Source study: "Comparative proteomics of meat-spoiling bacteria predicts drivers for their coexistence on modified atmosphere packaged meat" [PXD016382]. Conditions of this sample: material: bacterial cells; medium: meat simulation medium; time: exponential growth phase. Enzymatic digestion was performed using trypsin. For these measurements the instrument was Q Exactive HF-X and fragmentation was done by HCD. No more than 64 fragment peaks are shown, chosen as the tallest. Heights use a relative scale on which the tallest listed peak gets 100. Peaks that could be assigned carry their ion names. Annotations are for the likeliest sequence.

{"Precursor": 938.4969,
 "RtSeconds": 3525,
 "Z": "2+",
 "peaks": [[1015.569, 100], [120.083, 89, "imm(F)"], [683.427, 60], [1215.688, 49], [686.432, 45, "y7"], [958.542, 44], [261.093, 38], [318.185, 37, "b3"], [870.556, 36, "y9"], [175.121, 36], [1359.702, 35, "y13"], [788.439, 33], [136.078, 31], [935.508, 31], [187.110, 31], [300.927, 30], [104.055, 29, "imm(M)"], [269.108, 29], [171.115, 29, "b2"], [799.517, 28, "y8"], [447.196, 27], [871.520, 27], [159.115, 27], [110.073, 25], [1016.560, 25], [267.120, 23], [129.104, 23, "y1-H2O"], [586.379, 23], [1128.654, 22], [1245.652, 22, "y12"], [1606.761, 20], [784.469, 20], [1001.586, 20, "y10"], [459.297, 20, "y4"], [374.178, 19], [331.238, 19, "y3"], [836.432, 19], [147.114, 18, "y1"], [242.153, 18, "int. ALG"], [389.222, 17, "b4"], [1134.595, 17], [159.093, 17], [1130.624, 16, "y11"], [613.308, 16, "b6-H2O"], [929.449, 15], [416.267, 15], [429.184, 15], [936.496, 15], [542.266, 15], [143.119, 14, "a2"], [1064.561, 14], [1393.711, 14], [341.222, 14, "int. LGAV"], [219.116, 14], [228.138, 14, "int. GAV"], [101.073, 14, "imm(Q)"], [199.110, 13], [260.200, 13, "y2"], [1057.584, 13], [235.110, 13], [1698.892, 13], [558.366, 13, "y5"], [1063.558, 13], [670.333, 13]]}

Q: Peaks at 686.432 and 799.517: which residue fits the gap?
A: The two peaks differ by 113.085; this matches leucine or isoleucine (L/I), residue mass 113.084.

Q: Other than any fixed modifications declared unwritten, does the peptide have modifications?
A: Negative.

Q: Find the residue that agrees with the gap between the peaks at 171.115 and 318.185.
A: The peaks are 147.070 apart, matching phenylalanine (F) with residue mass 147.068.

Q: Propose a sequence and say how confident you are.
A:
1) GLFAQNDEMALGAVQALK (99%)

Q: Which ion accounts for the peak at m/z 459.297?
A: Peak m/z 459.297 -> y4: the last 4 residues (QALK), charge 1+.